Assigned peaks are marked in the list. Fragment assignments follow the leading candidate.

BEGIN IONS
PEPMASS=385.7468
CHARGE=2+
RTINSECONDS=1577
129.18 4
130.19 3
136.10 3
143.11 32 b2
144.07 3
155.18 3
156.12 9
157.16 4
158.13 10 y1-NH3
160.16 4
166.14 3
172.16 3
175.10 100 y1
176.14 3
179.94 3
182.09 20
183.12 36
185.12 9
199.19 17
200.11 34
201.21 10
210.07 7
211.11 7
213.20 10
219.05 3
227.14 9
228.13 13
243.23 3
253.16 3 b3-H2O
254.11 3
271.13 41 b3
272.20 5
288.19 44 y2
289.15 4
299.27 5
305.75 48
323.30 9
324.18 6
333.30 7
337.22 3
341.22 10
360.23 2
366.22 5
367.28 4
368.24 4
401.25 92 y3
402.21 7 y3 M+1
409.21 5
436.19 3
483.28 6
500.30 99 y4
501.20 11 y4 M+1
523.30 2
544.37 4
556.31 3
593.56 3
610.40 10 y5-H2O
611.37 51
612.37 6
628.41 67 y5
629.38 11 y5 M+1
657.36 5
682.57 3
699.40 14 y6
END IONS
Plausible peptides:
#1 AAQVLIR (secure, 99%)
Modifications: none
Theoretical neutral mass: 769.4810 Da
Bond coverage: 6 of 6
Cleavage: one end was not made by the enzyme

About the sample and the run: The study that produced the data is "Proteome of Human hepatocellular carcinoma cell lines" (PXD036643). The sample is from Homo sapiens. Conditions of this sample: run type: fraction series; strain: HCCLM3; material: cultured cells; health: hepatocellular carcinoma; medium: DMEM with 10% fetal bovine serum; extract: whole-cell lysate tryptic peptides, high-pH reversed-phase fractionated; fraction: 4. Proteolytic enzyme: trypsin. Spectra from Q Exactive HF, fragmentation method HCD. Low-resolution MS/MS; allow 0.5 m/z on fragment masses.